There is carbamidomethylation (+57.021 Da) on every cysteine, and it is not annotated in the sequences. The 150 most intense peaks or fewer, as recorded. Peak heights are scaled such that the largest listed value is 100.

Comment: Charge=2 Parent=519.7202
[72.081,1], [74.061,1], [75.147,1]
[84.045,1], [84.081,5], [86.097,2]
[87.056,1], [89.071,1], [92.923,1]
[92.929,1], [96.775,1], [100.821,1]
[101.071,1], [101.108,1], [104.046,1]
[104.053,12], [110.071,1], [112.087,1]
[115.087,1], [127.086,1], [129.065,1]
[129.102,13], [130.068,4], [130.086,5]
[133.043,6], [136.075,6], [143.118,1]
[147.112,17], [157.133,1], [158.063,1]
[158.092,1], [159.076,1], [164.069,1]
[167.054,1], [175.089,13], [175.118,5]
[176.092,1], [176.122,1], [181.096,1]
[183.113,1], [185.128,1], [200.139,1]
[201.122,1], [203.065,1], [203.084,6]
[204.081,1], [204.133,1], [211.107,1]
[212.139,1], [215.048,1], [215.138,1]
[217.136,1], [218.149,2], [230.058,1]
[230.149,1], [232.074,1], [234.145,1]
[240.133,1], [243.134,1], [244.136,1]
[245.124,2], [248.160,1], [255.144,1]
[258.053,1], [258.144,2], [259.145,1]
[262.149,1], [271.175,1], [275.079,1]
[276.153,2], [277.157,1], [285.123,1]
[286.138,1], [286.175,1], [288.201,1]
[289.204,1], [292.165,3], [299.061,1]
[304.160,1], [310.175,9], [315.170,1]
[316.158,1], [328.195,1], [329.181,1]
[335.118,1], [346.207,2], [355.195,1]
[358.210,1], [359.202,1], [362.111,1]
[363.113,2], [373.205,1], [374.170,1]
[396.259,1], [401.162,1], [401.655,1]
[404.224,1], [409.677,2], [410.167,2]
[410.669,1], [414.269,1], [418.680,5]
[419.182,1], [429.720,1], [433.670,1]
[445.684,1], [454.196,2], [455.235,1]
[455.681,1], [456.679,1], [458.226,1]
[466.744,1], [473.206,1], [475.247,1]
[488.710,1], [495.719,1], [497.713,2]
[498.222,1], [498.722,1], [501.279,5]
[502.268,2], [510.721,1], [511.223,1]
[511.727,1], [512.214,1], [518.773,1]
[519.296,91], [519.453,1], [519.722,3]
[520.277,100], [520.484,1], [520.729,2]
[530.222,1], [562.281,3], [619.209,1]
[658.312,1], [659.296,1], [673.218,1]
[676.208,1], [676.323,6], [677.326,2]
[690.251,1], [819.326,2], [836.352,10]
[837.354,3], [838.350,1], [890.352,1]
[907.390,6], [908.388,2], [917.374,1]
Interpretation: MACNSEQAK
Confidence in the match: 0.99
Modified residues: only the fixed ones | Formula: C39H67N13O16S2 | Bonds covered: 8 of 8
Marked peaks:
y1	147.112
y2	218.149
y3	346.207
y4	475.247
y5	562.281
y6	676.323
y7	836.352
y7^2+	418.680
y8	907.390
y8^2+	454.196
b2	203.084
b3	363.113
y1-H2O	129.102
y1-NH3	130.086
y2-H2O	200.139
y2-NH3	201.122
y3-H2O	328.195
y3-NH3	329.181
y4-NH3	458.226
y6-H2O	658.312
y6-NH3	659.296
y7-NH3	819.326
y7-H2O^2+	409.677
y7-NH3^2+	410.167
y8-NH3^2+	445.684
b6-NH3	676.208
a2	175.089
a3	335.118
p^2+	519.722
int(AC-CO)	204.081
int(AC)	232.074
int(CN)	275.079
int(CNS)	362.111
E-H2O immonium	84.045
K-NH3 immonium	84.081
N immonium	87.056
Q immonium	101.071
K immonium	101.108
M immonium	104.053
C(cam) immonium	133.043
a2 13C	176.092
y7-NH3^2+ 13C	410.669
y7^2+ 13C	419.182
y6 13C	677.326
y7 13C	837.354
y7 13C2	838.350
y8 13C	908.388

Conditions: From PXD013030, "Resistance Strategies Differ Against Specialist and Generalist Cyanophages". Sample details: organism: Synechococcus; treatment: cyanophage infection. The protease used was trypsin. The spectra come from Q Exactive, and fragmentation was by HCD.